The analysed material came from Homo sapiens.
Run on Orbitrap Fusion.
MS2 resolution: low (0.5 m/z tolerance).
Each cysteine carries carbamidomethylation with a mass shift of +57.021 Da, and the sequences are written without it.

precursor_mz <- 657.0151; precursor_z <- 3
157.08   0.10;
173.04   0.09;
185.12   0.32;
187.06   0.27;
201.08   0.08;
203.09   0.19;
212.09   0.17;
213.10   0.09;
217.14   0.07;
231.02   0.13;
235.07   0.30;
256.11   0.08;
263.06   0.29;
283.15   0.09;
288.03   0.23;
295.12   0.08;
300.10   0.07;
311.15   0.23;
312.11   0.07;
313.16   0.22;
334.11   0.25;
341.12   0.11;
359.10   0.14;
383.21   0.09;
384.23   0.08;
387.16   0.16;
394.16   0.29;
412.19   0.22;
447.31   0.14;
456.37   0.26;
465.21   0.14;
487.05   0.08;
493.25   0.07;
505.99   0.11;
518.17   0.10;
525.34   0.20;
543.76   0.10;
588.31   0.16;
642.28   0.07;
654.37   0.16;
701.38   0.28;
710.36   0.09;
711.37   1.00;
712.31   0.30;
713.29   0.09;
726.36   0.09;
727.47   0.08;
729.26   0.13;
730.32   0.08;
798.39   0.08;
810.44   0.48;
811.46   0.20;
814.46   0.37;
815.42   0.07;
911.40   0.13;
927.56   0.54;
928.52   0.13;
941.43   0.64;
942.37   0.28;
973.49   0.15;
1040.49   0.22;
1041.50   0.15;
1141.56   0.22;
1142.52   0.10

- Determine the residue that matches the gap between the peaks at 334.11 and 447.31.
  Spacing 113.20 -> leucine or isoleucine (L/I), residue mass 113.08.

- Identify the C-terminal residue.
  Arginine, R.

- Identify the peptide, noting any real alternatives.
  MMAIAPNVTVMVGELVGAR[+10.0083] - 99%

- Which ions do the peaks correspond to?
  157.08: y3++; 185.12: y1; 235.07: a2; 256.11: y2; 263.06: b2; 295.12: y3-H2O; 313.16: y3; 334.11: b3; 412.19: y4; 447.31: b4; 456.37: b9-H2O++; 465.21: b9++; 518.17: b5; 525.34: y5; 654.37: y6; 711.37: y7; 726.36: y14++; 729.26: b7; 730.32: b7 isotope; 810.44: y8; 811.46: y8 isotope; 911.40: b9-H2O; 941.43: y9; 942.37: y9 isotope; 1040.49: y10; 1041.50: y10 isotope; 1141.56: y11; 1142.52: y11 isotope

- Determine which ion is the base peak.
  m/z 711.37 is identified as y7, representing the last 7 residues (GELVGAR), charge 1+.

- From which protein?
  Nucleolar protein 58 (NOP58, Q9Y2X3), residues 279 to 297.